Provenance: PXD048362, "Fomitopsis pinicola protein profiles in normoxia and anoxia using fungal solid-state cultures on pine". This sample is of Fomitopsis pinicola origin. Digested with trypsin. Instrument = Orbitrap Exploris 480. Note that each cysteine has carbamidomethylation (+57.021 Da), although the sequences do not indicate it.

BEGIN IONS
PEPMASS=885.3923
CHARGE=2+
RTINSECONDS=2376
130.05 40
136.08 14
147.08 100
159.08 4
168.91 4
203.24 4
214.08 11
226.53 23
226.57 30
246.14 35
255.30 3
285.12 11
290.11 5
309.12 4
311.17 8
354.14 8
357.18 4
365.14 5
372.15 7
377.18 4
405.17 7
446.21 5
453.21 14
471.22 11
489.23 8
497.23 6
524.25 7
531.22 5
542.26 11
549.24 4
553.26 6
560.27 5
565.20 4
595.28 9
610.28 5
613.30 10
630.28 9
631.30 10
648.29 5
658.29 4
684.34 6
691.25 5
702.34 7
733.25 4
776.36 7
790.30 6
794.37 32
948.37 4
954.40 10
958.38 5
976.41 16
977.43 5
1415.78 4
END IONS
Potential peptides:
* SGSASVAAANCPSGYGSVQ, 99%
Modifications: only the fixed ones; Elemental formula: C71H112N22O29S; Share of listed intensity explained: 65%; Cleavages seen: 10 of 18; From protein: Sphingomyelin phosphodiesterase (FOMPIDRAFT_1161486, S8EEA9); Location: 661-679; Precursor neutral mass: 1768.770 Da
Fragment assignments: y1-NH3 at 130.05; immonium Y at 136.08; y1 at 147.08; int(SA) at 159.08; b3-H2O at 214.08; y2 at 246.14; b4-H2O at 285.12; int(SGYG) at 365.14; b5-H2O at 372.15; int(PSGY) at 405.17; b6-H2O at 471.22; b6 at 489.23; b7-H2O at 542.26; y5 at 553.26; b7 at 560.27; y6 at 610.28; b8-H2O at 613.30; b8 at 631.30; b9-H2O at 684.34; b9 at 702.34; y8-H2O at 776.36; y8 at 794.37; y9 at 954.40; b11 at 976.41